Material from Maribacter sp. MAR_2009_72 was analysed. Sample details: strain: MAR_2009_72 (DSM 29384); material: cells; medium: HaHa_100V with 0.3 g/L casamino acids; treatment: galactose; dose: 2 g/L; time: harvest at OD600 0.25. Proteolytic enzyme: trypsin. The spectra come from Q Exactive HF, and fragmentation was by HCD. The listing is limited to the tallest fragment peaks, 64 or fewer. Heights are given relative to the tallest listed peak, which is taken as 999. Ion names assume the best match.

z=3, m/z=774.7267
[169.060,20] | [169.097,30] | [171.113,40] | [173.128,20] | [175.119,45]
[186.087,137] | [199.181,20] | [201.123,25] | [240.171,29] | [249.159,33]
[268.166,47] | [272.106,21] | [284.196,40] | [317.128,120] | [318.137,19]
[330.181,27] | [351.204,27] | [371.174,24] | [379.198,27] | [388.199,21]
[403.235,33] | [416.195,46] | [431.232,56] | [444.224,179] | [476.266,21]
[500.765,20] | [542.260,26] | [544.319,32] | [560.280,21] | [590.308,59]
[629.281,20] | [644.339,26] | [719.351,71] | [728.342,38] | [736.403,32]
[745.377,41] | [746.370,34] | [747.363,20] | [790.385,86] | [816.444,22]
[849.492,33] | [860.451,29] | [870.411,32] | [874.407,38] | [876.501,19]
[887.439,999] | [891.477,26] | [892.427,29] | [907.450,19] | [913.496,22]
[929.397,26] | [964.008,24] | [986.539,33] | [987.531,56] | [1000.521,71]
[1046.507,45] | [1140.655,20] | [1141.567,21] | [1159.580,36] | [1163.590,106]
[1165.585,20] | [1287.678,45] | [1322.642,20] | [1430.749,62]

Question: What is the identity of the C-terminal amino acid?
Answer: R = arginine.

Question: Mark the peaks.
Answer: 175.12 -> y1 +R, 476.27 -> y4 +MGI, 590.31 -> y5 +N, 719.35 -> y6 +E, 790.39 -> y7 +A, 887.44 -> y8 +P, 444.22 -> y8^2, 1000.52 -> y9 +I, 500.77 -> y9^2, 1163.59 -> y10 +Y, 1430.75 -> y13 +PGI, 186.09 -> b2 +AN, 317.13 -> b3 +M, 416.20 -> b4 +V, 892.43 -> b8, 1046.51 -> b10 +PG, 1159.58 -> b11 +I, 1322.64 -> b12 +Y, 870.41 -> y8-NH3, 169.06 -> b2-NH3, 745.38 -> b7-H2O, 874.41 -> b8-H2O, 1141.57 -> b11-H2O, 388.20 -> a4, 169.10 -> int. PA, 171.11 -> int. GI, 173.13 -> int. TV-CO, 201.12 -> int. TV, 268.17 -> int. PGI, 431.23 -> int. PGIY

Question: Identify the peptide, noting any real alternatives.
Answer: ANMVFTVEPGIYIPAENMGIR (prob. 99%)

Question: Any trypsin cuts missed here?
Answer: No missed cleavages.